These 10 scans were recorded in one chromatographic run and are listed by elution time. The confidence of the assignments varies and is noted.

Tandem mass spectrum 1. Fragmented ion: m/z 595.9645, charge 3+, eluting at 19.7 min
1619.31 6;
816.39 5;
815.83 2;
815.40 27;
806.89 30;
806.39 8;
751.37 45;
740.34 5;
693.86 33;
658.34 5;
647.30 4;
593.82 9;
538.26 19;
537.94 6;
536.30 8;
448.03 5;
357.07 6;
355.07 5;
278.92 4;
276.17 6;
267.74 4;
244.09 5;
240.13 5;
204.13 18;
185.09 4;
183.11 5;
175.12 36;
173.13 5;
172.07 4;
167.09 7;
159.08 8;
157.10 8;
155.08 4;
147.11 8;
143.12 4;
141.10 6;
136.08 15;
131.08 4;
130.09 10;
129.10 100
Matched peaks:
y1 +R 175.12
y8^2+ 536.30
y9^2+ +D 593.82
y10^2+ +E 658.34
y11^2+ +A 693.86
y12^2+ +D 751.37
y13^2+ +Q 815.40
b2 +GV 157.10
b14^2+ 806.39
y13-NH3^2+ 806.89
a2 129.10
internal QD 244.09
ID: GVQDAEDRLNE(cam)AQKR
ID confidence: 0.50
Other candidates: GVQDAEDRLNEAQK(cam)R, probability 0.15
Measured neutral mass: 1784.872 Da

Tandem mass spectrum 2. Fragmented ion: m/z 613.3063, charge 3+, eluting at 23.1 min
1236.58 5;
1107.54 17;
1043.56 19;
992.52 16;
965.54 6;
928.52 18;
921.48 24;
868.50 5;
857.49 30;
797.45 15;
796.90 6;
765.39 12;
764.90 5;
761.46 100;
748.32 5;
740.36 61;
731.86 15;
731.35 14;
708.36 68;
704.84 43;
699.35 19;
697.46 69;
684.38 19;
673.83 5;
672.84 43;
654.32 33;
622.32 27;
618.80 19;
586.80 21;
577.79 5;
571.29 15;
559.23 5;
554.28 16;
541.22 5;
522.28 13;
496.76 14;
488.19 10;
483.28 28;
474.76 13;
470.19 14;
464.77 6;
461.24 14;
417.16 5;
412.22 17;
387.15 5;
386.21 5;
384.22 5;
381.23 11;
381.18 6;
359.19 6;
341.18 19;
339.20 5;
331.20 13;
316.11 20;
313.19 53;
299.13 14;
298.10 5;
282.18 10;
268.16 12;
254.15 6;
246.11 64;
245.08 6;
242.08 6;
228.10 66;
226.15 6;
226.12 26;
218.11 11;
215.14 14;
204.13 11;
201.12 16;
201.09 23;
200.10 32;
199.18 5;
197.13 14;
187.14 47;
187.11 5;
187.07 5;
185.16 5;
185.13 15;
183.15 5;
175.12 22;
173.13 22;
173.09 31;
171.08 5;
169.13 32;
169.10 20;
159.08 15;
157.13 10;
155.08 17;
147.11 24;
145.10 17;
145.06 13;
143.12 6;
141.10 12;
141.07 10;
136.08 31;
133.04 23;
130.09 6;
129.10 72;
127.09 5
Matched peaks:
y1 +K 147.11
y3 +SM(ox) 381.18
y6 +PIK(me3) 761.46
y6^2+ 381.23
y7 +C(cam) 921.48
y7^2+ 461.24
y8 +A 992.52
y8^2+ 496.76
y9 +D 1107.54
y9^2+ 554.28
y10 +E 1236.58
y10^2+ 618.80
y11^2+ +A 654.32
y12^2+ +T 704.84
y13^2+ +A 740.36
y14^2+ +I 796.90
b2 +SG 145.06
b3 +T 246.11
b4 +I 359.19
b8 731.35
y1-H2O 129.10
y1-NH3 130.09
y6-CH4SO 697.46
y7-CH4SO 857.49
y8-CH4SO 928.52
y8-CH4SO^2+ 464.77
y9-CH4SO^2+ 522.28
y10-CH4SO^2+ 586.80
y11-CH4SO^2+ 622.32
y12-CH4SO^2+ 672.84
y13-CH4SO^2+ 708.36
y14-CH4SO^2+ 764.90
b3-H2O 228.10
b4-H2O 341.18
b5-H2O 412.22
a3 218.11
a4 331.20
internal AED-H2O 298.10
internal AED 316.11
internal AEDA 387.15
internal TAED 417.16
immonium C(cam) 133.04
ID: SGTIATAEDAC(cam)PIK(me3)SM(ox)K
ID confidence: 0.85
Matched intensity: 57%; Measured neutral mass: 1836.897 Da

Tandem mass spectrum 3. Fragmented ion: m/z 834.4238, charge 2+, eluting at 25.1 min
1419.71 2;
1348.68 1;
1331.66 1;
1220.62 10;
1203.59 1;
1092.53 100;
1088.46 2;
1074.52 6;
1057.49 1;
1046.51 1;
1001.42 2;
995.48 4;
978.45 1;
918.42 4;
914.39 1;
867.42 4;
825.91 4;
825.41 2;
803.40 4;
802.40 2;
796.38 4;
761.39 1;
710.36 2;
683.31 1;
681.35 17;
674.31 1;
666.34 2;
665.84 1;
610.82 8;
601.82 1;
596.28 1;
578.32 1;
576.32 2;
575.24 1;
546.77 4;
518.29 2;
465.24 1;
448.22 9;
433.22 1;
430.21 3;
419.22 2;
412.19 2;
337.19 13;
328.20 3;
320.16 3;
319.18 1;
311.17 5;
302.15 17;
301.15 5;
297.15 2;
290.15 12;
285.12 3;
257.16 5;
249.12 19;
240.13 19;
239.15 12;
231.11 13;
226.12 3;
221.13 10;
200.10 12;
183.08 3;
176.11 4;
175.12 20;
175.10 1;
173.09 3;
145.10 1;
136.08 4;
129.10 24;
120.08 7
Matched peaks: nothing assigned
ID: unidentified
Measured neutral mass: 1666.833 Da

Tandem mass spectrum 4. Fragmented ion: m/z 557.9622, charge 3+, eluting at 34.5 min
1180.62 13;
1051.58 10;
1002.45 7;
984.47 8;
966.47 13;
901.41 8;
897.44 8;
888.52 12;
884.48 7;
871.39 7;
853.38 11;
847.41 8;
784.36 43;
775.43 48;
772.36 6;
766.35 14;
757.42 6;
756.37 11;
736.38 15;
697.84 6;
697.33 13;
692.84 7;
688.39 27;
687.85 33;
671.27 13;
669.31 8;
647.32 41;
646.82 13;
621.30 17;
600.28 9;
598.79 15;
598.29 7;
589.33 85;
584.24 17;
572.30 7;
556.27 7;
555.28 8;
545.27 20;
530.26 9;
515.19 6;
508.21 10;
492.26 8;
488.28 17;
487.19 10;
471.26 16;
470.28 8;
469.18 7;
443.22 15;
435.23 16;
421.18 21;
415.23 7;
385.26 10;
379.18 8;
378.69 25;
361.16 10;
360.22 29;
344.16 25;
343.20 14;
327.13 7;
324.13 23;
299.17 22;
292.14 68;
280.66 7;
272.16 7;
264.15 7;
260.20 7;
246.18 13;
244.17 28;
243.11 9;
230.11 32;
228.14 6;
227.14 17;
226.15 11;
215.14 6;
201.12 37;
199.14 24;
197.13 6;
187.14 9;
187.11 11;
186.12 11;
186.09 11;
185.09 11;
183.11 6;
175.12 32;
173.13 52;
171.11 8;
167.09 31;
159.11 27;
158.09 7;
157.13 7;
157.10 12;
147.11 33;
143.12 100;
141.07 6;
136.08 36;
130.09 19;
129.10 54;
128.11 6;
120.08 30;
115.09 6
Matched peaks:
y1 +K 147.11
y2 +V 246.18
y3 +N 360.22
y4 +Q 488.28
y5 +T 589.33
y7 +SV 775.43
y8 +L 888.52
y9 +Y 1051.58
y10 +E 1180.62
y11^2+ +H(cam) 687.85
y12^2+ +P 736.38
b2 +IS 201.12
b4 +PH(cam) 492.26
b5 +E 621.30
b6 +Y 784.36
b7 +L 897.44
b8 +S 984.47
y1-H2O 129.10
y1-NH3 130.09
y3-NH3 343.20
y4-H2O 470.28
y4-NH3 471.26
y5-NH3 572.30
y7-H2O 757.42
b2-H2O 183.11
b6-H2O 766.35
b8-H2O 966.47
a2 173.13
a6 756.37
internal TQN 344.16
internal PH(cam)E 421.18
internal VTQN 443.22
internal H(cam)EY-H2O 469.18
internal H(cam)EY 487.19
internal PH(cam)EY 584.24
internal H(cam)EYL 600.28
internal PH(cam)EYL 697.33
immonium Y 136.08
ID: ISPH(cam)EYLSVTQNVK
ID confidence: 0.70
Measured neutral mass: 1670.865 Da

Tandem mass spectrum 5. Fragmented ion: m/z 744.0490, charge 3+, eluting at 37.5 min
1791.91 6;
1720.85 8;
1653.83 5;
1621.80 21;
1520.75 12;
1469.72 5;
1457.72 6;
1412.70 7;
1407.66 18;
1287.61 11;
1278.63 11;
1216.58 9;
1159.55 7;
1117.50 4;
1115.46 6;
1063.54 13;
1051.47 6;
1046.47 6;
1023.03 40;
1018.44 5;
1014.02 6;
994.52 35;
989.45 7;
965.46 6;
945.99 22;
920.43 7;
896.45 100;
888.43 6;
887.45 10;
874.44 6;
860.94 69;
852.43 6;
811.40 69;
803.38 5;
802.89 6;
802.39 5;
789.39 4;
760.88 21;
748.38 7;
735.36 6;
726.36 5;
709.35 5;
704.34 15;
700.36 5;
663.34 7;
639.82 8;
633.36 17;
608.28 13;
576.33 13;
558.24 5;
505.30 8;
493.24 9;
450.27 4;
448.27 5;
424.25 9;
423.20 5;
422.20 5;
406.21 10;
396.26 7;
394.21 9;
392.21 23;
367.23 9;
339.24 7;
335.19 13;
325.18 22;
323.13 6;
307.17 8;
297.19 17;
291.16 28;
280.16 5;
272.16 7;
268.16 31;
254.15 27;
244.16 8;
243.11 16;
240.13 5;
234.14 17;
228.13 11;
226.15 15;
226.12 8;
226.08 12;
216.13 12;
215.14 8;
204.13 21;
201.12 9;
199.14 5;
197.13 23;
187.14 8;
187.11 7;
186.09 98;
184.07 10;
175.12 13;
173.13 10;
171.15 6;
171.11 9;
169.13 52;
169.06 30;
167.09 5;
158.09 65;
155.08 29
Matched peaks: nothing assigned
ID: unknown
Measured neutral mass: 2229.125 Da

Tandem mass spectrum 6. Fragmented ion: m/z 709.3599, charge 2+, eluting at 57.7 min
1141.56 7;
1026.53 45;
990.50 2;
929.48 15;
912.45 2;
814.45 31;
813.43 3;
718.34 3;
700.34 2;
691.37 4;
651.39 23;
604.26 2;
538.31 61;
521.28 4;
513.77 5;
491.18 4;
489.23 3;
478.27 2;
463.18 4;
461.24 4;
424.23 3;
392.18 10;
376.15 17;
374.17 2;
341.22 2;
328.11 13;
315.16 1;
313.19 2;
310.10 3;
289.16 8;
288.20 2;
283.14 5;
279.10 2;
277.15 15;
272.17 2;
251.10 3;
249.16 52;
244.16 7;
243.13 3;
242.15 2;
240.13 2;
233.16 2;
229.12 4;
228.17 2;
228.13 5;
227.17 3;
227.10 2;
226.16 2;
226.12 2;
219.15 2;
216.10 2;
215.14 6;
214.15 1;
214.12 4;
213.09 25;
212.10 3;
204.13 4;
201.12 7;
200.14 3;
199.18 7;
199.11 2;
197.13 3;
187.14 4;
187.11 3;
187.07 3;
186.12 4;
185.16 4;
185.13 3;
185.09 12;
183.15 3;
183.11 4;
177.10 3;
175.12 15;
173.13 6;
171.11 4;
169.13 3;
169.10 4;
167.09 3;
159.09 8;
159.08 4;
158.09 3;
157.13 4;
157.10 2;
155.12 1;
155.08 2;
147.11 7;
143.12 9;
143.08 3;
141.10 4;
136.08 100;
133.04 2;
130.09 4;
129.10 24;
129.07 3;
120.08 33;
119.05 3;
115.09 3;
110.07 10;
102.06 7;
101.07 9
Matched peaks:
y1 +R 175.12
y2 +L 288.20
y4 +PH(ox) 538.31
y5 +L 651.39
y6 +Y 814.45
y7 +D 929.48
y8 +P 1026.53
y8^2+ 513.77
y9 +D 1141.56
b2 +YL 277.15
b3 +D 392.18
b4 +P 489.23
b5 +D 604.26
y1-NH3 158.09
y3-NH3 424.23
y4-NH3 521.28
y7-NH3 912.45
b3-H2O 374.17
a2 249.16
a4 461.24
internal DP-CO 185.09
internal LD-CO 201.12
internal DP 213.09
internal LD 229.12
internal DY-CO 251.10
internal DY 279.10
internal DPD 328.11
internal PDY 376.15
internal DPDY 491.18
immonium H 110.07
immonium Y 136.08
ID: YLDPDYLPH(ox)LR
ID confidence: 0.70
Other candidates: YLDPDYLP(ox)HLR, probability 0.05
Measured neutral mass: 1416.705 Da

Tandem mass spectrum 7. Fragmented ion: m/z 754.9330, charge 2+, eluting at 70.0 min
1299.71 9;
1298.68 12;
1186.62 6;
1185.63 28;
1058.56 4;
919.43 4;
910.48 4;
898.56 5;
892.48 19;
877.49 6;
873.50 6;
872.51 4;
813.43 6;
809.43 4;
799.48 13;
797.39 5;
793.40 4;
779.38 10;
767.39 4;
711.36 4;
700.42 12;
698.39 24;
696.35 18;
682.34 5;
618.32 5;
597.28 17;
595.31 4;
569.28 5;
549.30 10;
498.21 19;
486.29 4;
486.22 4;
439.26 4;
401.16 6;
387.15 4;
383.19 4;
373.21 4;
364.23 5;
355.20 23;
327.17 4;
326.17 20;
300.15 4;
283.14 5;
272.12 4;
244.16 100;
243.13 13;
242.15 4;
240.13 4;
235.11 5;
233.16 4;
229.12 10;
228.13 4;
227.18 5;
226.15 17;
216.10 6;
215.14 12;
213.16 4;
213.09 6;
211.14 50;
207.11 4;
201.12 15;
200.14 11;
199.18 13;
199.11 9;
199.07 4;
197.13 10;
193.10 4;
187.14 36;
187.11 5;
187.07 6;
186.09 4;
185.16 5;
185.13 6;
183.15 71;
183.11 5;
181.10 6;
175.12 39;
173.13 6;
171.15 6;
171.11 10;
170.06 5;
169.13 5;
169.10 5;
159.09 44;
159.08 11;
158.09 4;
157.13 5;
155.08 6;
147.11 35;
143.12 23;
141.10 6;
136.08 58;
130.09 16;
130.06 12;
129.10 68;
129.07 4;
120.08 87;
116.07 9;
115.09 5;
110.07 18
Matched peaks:
y1 +K 147.11
y2 +P 244.16
y3 +E 373.21
y4 +L 486.29
y6 +TI 700.42
y7 +V 799.48
y8 +V 898.56
y10 +DD(cam) 1185.63
y12^2+ +PL 698.39
b2 +IP 211.14
b4 +LD 439.26
b7 +D(cam)VV 809.43
b8 +T 910.48
y1-H2O 129.10
y1-NH3 130.09
y2-H2O 226.15
y3-H2O 355.20
b8-H2O 892.48
a2 183.15
internal PLD 326.17
internal DD(cam)V 387.15
internal LDD(cam) 401.16
internal DD(cam)VV 486.22
internal PLDD(cam) 498.21
internal PLDD(cam)V 597.28
internal PLDD(cam)VV 696.35
ID: IPLDD(cam)VVTILEPK
ID confidence: 0.75
Other candidates: IPLD(cam)DVVTILEPK, probability 0.15
Measured neutral mass: 1507.851 Da

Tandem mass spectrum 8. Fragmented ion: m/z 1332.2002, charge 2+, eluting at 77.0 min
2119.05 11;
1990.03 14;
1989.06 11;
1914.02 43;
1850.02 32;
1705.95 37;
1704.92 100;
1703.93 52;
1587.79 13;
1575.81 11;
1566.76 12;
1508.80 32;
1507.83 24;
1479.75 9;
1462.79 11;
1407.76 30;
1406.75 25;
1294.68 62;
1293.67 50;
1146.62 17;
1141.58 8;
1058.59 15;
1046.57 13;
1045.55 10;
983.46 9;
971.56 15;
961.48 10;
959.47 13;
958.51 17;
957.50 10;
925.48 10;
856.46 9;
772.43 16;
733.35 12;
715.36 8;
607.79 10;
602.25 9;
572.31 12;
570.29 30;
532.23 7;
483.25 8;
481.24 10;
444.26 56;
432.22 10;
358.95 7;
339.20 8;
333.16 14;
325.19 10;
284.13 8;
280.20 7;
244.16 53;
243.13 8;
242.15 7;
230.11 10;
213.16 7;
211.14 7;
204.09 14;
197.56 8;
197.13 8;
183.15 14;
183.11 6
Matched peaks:
y4 444.26
y5 +Q 572.31
y7 +SL 772.43
y10 +SSV 1045.55
y11 +T 1146.62
y12 +F 1293.67
y13 +I 1406.75
y14 +T 1507.83
y16 +PV 1703.93
y20 1989.06
b4 432.22
b10 959.47
y19-H2O 1914.02
y19-H2O^2+ 957.50
internal FGQ 333.16
internal LQP 339.20
y12 isotope 1294.68
y13 isotope 1407.76
y16 isotope 1704.92
ID: VFGQLEGGGNPVTIFTSSVSLQPATR as its M+1 isotope
ID confidence: 0.90
Matched intensity: 51%; Measured neutral mass: 2662.386 Da (M+1 peak)

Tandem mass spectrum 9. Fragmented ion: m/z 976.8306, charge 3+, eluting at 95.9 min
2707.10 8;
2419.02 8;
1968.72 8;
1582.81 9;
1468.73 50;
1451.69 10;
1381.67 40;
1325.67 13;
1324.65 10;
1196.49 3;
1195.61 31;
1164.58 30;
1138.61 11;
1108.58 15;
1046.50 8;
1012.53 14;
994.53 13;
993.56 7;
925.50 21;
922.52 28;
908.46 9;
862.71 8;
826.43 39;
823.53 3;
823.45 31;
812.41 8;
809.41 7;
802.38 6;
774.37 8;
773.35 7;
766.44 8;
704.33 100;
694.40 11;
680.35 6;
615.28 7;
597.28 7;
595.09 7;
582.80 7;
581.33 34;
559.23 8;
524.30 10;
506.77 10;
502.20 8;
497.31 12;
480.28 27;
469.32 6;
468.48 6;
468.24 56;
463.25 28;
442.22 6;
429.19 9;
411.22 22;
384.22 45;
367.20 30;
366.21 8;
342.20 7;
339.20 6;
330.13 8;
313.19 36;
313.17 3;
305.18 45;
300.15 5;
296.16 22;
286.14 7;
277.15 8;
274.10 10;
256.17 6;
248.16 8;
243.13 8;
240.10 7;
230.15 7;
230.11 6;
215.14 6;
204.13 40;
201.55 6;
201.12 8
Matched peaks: nothing assigned
ID: not identified
Measured neutral mass: 2927.470 Da

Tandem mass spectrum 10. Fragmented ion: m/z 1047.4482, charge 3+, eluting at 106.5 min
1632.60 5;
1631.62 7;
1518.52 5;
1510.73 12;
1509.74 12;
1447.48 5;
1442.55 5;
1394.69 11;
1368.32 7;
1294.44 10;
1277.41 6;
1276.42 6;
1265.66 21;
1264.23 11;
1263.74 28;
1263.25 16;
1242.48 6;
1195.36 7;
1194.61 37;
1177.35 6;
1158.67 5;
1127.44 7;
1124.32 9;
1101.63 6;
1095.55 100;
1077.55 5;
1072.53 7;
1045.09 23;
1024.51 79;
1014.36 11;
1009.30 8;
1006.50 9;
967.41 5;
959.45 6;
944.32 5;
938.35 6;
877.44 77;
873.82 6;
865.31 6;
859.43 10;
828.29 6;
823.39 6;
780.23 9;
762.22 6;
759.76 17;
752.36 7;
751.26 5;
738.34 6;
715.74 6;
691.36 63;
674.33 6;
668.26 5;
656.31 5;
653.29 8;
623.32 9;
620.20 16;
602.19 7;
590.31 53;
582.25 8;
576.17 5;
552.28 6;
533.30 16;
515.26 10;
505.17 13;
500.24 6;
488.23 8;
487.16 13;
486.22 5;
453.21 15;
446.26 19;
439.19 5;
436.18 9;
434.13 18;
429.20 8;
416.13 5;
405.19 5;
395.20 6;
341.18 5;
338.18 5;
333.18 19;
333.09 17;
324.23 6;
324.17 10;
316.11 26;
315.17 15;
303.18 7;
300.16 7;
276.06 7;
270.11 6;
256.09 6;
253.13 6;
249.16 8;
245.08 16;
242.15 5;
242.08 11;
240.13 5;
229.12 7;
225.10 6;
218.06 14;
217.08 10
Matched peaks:
y3 +EGK 333.18
y4 +L 446.26
y5 +S 533.30
y6 +G 590.31
y7 +T 691.36
y8 +W 877.44
y9 +F 1024.51
y10 +A 1095.55
y11 +V 1194.61
y12 +A 1265.66
y13 +E 1394.69
b2 +GC(cam) 218.06
b3 +D 333.09
b4 +T 434.13
b5 +A 505.17
b6 +D 620.20
b7 +C(cam) 780.23
b9 +ND 1009.30
b10 +D 1124.32
b11 +A 1195.36
b12 +V 1294.44
b13 +H(ox) 1447.48
b14 +A 1518.52
b14^2+ 759.76
b16^2+ +LD 873.82
b17^2+ +E 938.35
y3-H2O 315.17
y8-H2O 859.43
y9-H2O 1006.50
b5-H2O 487.16
b6-H2O 602.19
b7-H2O 762.22
b11-H2O 1177.35
b12-H2O 1276.42
b12-NH3 1277.41
b13-NH3^2+ 715.74
b14-NH3^2+ 751.26
b16-NH3^2+ 865.31
internal DT 217.08
internal H(ox)A 225.10
internal LD 229.12
internal AVA 242.15
internal DE 245.08
internal VH(ox) 253.13
internal C(cam)D 276.06
internal ALD 300.16
internal DEA 316.11
internal AVH(ox) 324.17
internal H(ox)AL 338.18
internal AVH(ox)A 395.20
internal AFW 405.19
internal ALDE 429.20
internal DAVH(ox) 439.19
internal H(ox)ALD 453.21
ID: GC(cam)DTADC(cam)NDDAVH(ox)ALDEAVAFWTGSLEGK
ID confidence: 0.90
Matched intensity: 71%; Measured neutral mass: 3139.323 Da

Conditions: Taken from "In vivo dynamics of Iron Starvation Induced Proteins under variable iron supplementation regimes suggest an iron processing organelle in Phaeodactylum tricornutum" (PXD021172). The material is from Phaeodactylum tricornutum. The digesting enzyme was trypsin. The spectra were recorded on Q Exactive Plus.